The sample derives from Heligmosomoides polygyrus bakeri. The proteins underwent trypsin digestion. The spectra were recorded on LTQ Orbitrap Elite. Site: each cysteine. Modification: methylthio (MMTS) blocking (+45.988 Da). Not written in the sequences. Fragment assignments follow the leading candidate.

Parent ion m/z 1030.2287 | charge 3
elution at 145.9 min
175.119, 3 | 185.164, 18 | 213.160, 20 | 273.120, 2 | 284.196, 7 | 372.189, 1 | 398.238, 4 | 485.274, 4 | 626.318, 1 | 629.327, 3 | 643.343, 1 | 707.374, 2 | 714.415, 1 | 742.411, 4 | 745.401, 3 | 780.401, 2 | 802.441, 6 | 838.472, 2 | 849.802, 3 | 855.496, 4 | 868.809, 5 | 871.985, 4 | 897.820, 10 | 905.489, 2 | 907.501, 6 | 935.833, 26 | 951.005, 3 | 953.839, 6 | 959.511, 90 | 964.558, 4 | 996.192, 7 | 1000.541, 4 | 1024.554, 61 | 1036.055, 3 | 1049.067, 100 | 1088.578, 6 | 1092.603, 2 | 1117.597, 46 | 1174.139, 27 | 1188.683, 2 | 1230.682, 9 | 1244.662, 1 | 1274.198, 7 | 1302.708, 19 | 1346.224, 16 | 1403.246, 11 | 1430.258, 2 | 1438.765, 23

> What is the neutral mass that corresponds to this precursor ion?
The neutral mass is 3087.664 Da, from (m/z − 1.00728) × 3.

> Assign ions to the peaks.
m/z 175.12: y1+ +R
m/z 905.49: y8+
m/z 1188.68: y11+ +AVL
m/z 871.99: y16++
m/z 907.50: y17++ +A
m/z 1000.54: y18++ +W
m/z 1049.07: y19++ +P
m/z 1117.60: y20++ +H
m/z 1174.14: y21++ +L
m/z 1230.68: y22++ +I
m/z 1274.20: y23++ +S
m/z 1302.71: y24++ +G
m/z 1346.22: y25++ +S
m/z 1403.25: y26++ +N
m/z 935.83: y26+++
m/z 1438.77: y27++ +A
m/z 959.51: y27+++
m/z 213.16: b2+ +IV
m/z 284.20: b3+ +A
m/z 398.24: b4+ +N
m/z 485.27: b5+ +S
m/z 629.33: b7+ +GS
m/z 742.41: b8+ +I
m/z 855.50: b9+ +L
m/z 802.44: b15++
m/z 951.01: b18++ +PAE
m/z 1036.06: b20++ +AV
m/z 1092.60: b21++ +L
m/z 1430.26: y27-NH3++
m/z 838.47: b9-NH3+
m/z 185.16: a2+
m/z 714.42: a8+
m/z 1024.55: precursor-NH3+++
m/z 273.12: internal ANS
m/z 372.19: internal VANS

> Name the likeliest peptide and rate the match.
IVANSGSILHPWATRPAEAVLSLSMQLAR (confident, 99%)